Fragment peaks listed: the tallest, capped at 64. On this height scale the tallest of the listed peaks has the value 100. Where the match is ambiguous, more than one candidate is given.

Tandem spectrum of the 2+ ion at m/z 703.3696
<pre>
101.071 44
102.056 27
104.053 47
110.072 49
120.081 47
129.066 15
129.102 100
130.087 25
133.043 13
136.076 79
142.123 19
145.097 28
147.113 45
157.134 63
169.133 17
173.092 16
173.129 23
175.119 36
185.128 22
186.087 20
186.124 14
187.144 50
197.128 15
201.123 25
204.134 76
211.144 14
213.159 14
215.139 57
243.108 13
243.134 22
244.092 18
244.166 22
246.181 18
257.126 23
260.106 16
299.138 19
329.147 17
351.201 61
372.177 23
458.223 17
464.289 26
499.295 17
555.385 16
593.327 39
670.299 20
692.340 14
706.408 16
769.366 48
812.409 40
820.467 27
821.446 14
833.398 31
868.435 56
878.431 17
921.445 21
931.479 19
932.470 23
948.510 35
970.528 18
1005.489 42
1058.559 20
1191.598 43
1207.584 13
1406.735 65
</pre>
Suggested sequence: LTDQQNIELFGK (confident, 99%)
Elemental formula: C62H100N16O21
Theoretical neutral mass: 1404.7249 Da
Matched intensity: 40%
Bond coverage: 8 of 11
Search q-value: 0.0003
Protein: 6-pyruvoyl tetrahydrobiopterin synthase (NEMVEDRAFT_v1g242015, A7S0L6)
Protein positions: 28-39
Protein's organism: Nematostella vectensis
Precursor neutral mass: 1404.725 Da
Peak identities: y1+ at 147.113, y2+ at 204.134, y3+ at 351.201, y4+ at 464.289, y5+ at 593.327, y6+ at 706.408, y8+ at 948.510, y10+ at 1191.598, b2+ at 215.139, b4+ at 458.223, y1-H2O+ at 129.102, y1-NH3+ at 130.087, y2-H2O+ at 186.124, y8-NH3+ at 931.479, y9-H2O+ at 1058.559, b2-H2O+ at 197.128, a2+ at 187.144, immonium Q at 101.071, immonium E at 102.056, immonium F at 120.081

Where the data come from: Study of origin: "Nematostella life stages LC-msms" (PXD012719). Organism of origin: Nematostella vectensis. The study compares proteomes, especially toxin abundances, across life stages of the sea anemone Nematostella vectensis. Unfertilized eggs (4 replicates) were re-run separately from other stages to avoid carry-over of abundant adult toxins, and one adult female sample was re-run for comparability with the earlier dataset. The digesting enzyme was trypsin. The measurements were made on Q Exactive. Fragment m/z values are singly charged equivalents where a charge could be assigned, and as recorded otherwise.